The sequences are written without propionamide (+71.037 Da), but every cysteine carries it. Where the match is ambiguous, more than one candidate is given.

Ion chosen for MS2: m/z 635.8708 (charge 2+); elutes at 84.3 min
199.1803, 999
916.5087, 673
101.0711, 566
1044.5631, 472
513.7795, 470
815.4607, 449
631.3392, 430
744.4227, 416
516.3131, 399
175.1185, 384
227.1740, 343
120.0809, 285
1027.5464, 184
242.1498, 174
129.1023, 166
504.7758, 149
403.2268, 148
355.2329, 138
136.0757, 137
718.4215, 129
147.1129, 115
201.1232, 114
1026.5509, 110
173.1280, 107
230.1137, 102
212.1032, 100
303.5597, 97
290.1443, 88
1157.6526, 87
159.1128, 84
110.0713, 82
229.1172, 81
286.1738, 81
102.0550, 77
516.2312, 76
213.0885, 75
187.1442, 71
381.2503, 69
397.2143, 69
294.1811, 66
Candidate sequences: {"ILQTALDLLDR": "high"}
Modifications: none; Molecular formula: C56H99N15O18; Mass error: -1.7 ppm; Share of listed intensity explained: 79%; Backbone bonds with an ion: 10 of 10; From protein: Isochorismatase domain-containing protein 2 (ISOC2, Q32KX0); Taxon: Bos taurus; Measured neutral mass: 1269.727 Da; Peptide ends: one end was not made by the enzyme
Explained peaks: 175.1185 -> y1 | 290.1443 -> y2 | 403.2268 -> y3 | 516.3131 -> y4 | 631.3392 -> y5 | 744.4227 -> y6 | 815.4607 -> y7 | 916.5087 -> y8 | 1044.5631 -> y9 | 1157.6526 -> y10 | 227.1740 -> b2 | 355.2329 -> b3 | 1026.5509 -> y9-H2O | 1027.5464 -> y9-NH3 | 513.7795 -> y9-H2O++ | 199.1803 -> a2 | 201.1232 -> internal-LD-CO | 212.1032 -> internal-QT-H2O | 229.1172 -> internal-LD | 230.1137 -> internal-QT | 242.1498 -> internal-LQ | 286.1738 -> internal-TAL | 101.0711 -> immonium Q

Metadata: Source species: Bos taurus. Sample details: strain: German Holstein; material: kidney cortex and medulla; medium: total mixed ration, 15% crude protein. Proteins were proteolysed with trypsin. Measurements were performed with Q Exactive HF as the instrument.